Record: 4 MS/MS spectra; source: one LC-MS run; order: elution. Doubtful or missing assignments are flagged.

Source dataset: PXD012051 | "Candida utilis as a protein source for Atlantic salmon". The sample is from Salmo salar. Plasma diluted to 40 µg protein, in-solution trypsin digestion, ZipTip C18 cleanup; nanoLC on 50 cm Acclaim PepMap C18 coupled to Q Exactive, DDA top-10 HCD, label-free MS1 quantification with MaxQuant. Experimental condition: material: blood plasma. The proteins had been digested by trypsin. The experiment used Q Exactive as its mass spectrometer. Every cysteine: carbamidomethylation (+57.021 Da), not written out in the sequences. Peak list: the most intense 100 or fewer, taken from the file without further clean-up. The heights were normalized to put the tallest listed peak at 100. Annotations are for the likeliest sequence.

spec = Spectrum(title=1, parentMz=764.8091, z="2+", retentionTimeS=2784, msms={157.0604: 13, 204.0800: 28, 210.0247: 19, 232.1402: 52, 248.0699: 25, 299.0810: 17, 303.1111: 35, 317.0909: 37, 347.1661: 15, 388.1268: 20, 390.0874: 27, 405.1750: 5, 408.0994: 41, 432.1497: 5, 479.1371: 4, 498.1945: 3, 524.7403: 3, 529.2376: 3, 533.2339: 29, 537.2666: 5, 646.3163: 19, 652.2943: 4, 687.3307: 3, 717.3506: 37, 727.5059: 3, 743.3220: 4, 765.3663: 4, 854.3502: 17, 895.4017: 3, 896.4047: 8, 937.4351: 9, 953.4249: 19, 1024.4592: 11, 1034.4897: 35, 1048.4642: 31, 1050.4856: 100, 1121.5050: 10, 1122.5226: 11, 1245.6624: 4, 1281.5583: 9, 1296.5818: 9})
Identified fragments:
232.1402 → y2 +GR
347.1661 → y3 +D
533.2339 → y5 +GE
646.3163 → y6 +L
717.3506 → y7 +A
937.4351 → y9 +GY
1050.4856 → y10 +P(ox)
1281.5583 → y12 +CA
248.0699 → b2 +CS
408.0994 → b3 +C
479.1371 → b4 +A
390.0874 → b3-18
405.1750 → AP(ox)GY internal
Suggested sequence: CSCAP(ox)GYALGEDGR
Confidence: toss-up
Neutral mass: 1527.604 Da

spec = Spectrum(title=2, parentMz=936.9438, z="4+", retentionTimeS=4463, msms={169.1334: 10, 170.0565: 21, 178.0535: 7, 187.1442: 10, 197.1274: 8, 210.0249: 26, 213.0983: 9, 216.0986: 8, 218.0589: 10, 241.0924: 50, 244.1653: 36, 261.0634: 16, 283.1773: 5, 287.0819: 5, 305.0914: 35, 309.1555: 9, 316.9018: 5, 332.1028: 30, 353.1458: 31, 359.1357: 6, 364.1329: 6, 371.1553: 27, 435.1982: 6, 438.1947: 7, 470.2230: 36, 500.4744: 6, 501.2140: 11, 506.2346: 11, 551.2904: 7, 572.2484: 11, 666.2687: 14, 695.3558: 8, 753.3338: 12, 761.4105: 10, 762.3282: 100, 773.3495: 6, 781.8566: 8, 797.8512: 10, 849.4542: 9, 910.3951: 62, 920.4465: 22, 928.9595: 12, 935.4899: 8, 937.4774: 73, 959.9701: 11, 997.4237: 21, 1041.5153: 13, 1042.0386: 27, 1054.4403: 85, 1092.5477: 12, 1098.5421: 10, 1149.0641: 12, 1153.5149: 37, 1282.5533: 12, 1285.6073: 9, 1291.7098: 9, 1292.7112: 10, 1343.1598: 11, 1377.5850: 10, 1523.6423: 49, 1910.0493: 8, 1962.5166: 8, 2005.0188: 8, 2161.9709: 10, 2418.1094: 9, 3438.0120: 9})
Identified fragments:
244.1653 → y2 +PK
1291.7098 → y11
1041.5153 → y17(2+)
1149.0641 → y19(2+) +NT
218.0589 → b2 +CG
305.0914 → b3 +S
501.2140 → b5 +PV
572.2484 → b6 +A
287.0819 → b3-18
1292.7112 → y11 M+1
Suggested sequence: CGSPVASQCIDGTLNTPECFKEPGKMEYTLKPK picked at isotope +2
Confidence: likely
Lower-ranked matches: CGSPVASQ(deam)CIDGTLNTPECFKEPGKMEYTLKPK picked at isotope +1 (long shot)
Deamidation and a 13C precursor both add about 1 Da.
Protein match: Beta-2-glycoprotein 1 (LOC106564884, A0A1S3L7A3)
Position in protein: 309-341
Neutral mass: 3743.746 Da (M+2 peak)

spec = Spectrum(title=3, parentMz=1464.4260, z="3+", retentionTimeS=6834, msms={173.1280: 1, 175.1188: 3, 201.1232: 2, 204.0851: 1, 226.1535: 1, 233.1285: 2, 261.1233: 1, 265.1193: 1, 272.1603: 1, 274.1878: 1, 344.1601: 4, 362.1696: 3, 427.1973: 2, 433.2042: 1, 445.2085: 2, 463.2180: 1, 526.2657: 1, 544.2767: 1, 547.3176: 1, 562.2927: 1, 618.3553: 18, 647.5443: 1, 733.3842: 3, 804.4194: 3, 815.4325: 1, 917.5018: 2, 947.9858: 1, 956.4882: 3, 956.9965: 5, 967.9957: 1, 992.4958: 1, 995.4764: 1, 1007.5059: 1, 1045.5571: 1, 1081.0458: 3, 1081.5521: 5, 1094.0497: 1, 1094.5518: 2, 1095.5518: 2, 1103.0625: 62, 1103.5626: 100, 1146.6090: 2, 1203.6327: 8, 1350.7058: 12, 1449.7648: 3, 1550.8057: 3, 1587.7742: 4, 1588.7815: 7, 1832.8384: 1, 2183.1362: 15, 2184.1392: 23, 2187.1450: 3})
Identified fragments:
175.1188 → y1 +R
1203.6327 → y10
1449.7648 → y12 +FV
265.1193 → b2 +YT
733.3842 → b6
Suggested sequence: YTNLIQGWQNRYFVLDPELGQLQYFVHEHGKSQKPR picked at isotope +2
Confidence: toss-up
Neutral mass: 4390.256 Da (M+2 peak)

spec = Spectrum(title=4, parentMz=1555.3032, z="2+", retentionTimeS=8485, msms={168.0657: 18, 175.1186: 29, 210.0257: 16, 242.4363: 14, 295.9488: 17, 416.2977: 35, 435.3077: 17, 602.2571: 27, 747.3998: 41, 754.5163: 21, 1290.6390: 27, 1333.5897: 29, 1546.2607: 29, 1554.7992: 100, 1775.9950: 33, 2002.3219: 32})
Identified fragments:
175.1186 → y1 +R
416.2977 → y3 +LK
747.3998 → y6 +TDD
1775.9950 → y16
602.2571 → b5
1333.5897 → b12
1554.7992 → p(2+)
Suggested sequence: NSERDATMSILDIGLLTGFIVDTDDLKR picked at isotope +1
Confidence: toss-up
Neutral mass: 3108.592 Da (M+1 peak)